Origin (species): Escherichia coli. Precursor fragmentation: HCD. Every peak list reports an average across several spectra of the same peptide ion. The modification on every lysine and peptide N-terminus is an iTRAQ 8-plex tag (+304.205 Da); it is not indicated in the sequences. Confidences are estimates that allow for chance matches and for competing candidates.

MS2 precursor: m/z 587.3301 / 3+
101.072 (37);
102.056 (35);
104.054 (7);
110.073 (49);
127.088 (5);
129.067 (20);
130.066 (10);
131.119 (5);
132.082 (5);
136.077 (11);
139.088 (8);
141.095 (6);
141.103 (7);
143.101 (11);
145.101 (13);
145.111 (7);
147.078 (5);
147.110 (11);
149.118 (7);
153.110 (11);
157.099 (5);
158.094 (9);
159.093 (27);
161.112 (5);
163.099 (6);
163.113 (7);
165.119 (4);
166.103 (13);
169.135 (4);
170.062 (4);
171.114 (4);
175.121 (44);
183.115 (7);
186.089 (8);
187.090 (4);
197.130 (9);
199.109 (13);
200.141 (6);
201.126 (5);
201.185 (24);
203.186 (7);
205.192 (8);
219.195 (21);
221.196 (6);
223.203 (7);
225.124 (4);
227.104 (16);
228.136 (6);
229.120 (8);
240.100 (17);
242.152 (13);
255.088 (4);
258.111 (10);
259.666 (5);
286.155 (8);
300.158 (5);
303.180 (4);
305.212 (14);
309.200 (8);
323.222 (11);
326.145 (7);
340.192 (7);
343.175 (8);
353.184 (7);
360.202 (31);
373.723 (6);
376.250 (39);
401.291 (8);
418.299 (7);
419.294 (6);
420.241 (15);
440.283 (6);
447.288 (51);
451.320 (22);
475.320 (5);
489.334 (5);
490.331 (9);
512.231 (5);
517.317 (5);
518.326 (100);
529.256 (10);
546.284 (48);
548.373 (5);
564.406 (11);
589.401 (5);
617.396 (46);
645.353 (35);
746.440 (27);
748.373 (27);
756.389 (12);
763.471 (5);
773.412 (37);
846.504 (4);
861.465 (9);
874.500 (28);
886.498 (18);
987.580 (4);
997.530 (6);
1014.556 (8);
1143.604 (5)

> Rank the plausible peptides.
AAAVEQLQVWGQR
Certainty: 0.99

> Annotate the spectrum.
175.12 = y1 +R, 303.18 = y2 +Q, 360.20 = y3 +G, 546.28 = y4 +W, 645.35 = y5 +V, 773.41 = y6 +Q, 886.50 = y7 +L, 1014.56 = y8 +Q, 1143.60 = y9 +E, 376.25 = b1 +A, 447.29 = b2 +A, 518.33 = b3 +A, 617.40 = b4 +V, 746.44 = b5 +E, 874.50 = b6 +Q, 987.58 = b7 +L, 158.09 = y1-NH3, 286.16 = y2-NH3, 343.18 = y3-NH3, 529.26 = y4-NH3, 756.39 = y6-NH3, 997.53 = y8-NH3, 419.29 = a2, 490.33 = a3, 589.40 = a4, 846.50 = a6, 171.11 = int AV, 186.09 = int GQ, 200.14 = int QV-CO, 201.13 = int VE-CO, 228.14 = int QV, 229.12 = int VE, 240.10 = int EQ-H2O, 242.15 = int QL, 258.11 = int EQ, 300.16 = int AVE, 101.07 = immonium Q, 102.06 = immonium E, 159.09 = immonium W, 305.21 = whole tag

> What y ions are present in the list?
y1, y2, y3, y4, y5, y6, y7, y8 and y9.

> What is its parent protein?
Signal recognition particle receptor FtsY (ftsY, P10121), residues 334 to 346.

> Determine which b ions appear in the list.
b1, b2, b3, b4, b5, b6 and b7.

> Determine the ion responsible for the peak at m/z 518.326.
m/z 518.326 is assigned as b3, that is, the first 3 residues (AAA), charge 1+.